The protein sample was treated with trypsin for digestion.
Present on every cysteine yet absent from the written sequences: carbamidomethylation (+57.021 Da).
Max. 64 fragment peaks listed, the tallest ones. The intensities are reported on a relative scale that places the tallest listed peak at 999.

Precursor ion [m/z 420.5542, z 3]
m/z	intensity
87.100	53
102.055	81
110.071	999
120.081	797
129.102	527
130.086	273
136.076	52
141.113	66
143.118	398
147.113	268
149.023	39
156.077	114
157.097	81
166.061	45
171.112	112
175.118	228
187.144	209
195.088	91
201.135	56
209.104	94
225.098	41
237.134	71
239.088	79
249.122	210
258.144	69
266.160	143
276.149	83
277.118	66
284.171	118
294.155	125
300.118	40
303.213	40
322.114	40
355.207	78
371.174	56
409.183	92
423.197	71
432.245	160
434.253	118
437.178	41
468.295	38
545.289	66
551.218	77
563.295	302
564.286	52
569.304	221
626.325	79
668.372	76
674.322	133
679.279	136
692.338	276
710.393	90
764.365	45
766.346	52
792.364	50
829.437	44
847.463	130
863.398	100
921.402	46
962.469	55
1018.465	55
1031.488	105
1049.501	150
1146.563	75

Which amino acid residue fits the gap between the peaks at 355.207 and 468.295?
Between the peaks lies a gap of 113.088, matching leucine or isoleucine (L/I), for which the residue mass is 113.084.

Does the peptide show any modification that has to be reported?
No, none.

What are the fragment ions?
147.113 -> y1, 284.171 -> y2, 355.207 -> y3, 468.295 -> y4, 710.393 -> y6, 847.463 -> y7, 962.469 -> y8, 1049.501 -> y9, 1146.563 -> y10, 792.364 -> b7, 129.102 -> y1-H2O, 130.086 -> y1-NH3, 266.160 -> y2-H2O, 1031.488 -> y9-H2O, 764.365 -> a7, 300.118 -> int PSD, 437.178 -> int PSDH, 551.218 -> int PSDHN, 679.279 -> int PSDHNQ, 110.071 -> imm(H)

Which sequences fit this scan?
LPSDHNQLAHK
Confidence: 99%

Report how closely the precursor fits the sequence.
A theoretical m/z of 420.5546 puts the error at -0.8 ppm.

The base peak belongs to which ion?
m/z: 110.071 | Ion: imm(H) | Description: the immonium ion of histidine

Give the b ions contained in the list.
b7.